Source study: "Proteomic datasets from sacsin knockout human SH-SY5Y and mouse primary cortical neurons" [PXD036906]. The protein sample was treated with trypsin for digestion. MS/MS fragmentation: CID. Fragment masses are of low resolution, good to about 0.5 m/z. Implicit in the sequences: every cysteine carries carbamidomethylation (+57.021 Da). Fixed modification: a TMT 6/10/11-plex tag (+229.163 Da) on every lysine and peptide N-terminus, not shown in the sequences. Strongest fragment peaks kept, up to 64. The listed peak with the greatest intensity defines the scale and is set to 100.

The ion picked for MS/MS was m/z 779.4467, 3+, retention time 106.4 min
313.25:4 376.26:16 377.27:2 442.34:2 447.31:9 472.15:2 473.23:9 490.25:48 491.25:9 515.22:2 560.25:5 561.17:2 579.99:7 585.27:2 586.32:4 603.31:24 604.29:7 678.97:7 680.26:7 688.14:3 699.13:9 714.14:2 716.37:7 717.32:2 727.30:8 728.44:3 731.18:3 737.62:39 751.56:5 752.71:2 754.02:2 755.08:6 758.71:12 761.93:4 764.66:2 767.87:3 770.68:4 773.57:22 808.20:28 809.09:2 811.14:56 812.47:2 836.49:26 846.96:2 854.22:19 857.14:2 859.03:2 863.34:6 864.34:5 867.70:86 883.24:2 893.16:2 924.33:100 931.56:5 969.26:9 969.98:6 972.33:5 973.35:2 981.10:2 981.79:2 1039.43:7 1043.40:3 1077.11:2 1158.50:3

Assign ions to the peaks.
y(1) +K 376.26
y(2) +N 490.25
y(3) +I 603.31
y(4) +L 716.37
y(5) +F 863.34
b(8) 1158.50
b(11)²⁺ +SEV 737.62
b(12)²⁺ +F 811.14
b(13)²⁺ +L 867.70
b(14)²⁺ +I 924.33
y(2)-NH3 473.23
y(3)-NH3 586.32
precursor-H2O³⁺ 773.57
y(1)+i 377.27
y(2)+i 491.25
y(3)+i 604.29
y(4)+i 717.32

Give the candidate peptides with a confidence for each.
ETTGIQIWSEVFLINK
Certainty: very high

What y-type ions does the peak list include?
y1, y2, y3, y4 and y5.

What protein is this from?
Atlastin-1 (Atl1, Q8BH66), residues 119 to 134.

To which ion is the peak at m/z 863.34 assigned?
That's y(5) at m/z 863.34, in other words the last 5 residues (FLINK), charge 1+.

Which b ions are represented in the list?
b8, b11, b12, b13 and b14.